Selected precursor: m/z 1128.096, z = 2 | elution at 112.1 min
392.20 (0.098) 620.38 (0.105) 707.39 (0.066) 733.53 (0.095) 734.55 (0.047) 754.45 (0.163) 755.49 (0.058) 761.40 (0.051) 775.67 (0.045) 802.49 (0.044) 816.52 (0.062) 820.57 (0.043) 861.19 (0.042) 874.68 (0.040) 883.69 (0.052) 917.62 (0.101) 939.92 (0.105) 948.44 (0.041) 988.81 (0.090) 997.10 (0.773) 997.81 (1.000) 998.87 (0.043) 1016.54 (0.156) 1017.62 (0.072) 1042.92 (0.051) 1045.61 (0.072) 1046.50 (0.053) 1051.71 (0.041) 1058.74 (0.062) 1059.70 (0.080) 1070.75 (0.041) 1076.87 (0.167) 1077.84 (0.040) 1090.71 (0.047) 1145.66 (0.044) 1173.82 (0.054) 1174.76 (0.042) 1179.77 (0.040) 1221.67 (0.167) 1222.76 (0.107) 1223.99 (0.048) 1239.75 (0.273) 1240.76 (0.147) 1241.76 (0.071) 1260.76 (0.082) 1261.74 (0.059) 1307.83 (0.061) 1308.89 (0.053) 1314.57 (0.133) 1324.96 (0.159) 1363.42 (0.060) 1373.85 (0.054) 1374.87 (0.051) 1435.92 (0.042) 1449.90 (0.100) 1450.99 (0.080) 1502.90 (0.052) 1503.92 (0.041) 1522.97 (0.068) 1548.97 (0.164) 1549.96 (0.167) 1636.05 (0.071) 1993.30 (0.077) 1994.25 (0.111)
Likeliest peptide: DLYVELSKKYPIVSIEDPF
Est. probability: 99%
Calculated mass: 2254.1773 Da | Protein: Enolase 1-1 (eno101, P40370) | Neutral mass: 2254.177 Da | Stretches of unproven order: L2-Y3, V4-L6, P11-I12, S14-E16
Labelled peaks:
392.20 b3
620.38 y5 or b5
707.39 y6
733.53 b6
734.55 b6 isotope
802.49 b7-H2O
820.57 b7
939.92 b16++
997.10 b17++
1016.54 y9
1017.62 y9 isotope
1045.61 b18++
1058.74 b9-H2O
1059.70 b9-NH3
1070.75 y18++
1076.87 b9
1077.84 b9 isotope
1179.77 y10
1221.67 b10-H2O
1239.75 b10
1240.76 b10 isotope
1307.83 y11
1435.92 y12
1449.90 b12
1450.99 b12 isotope
1522.97 y13
1548.97 b13
1549.96 b13 isotope
1993.30 b17
1994.25 b17 isotope

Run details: The sample derives from Schizosaccharomyces pombe OY26. Conditions of this sample: strain: oy26; material: whole cell lysate; extract: in-gel digest with AspN. Digested with Asp-N. Fragmentation by CID; spectra measured on LTQ Orbitrap Elite. Fragment m/z values are accurate only to about 0.5.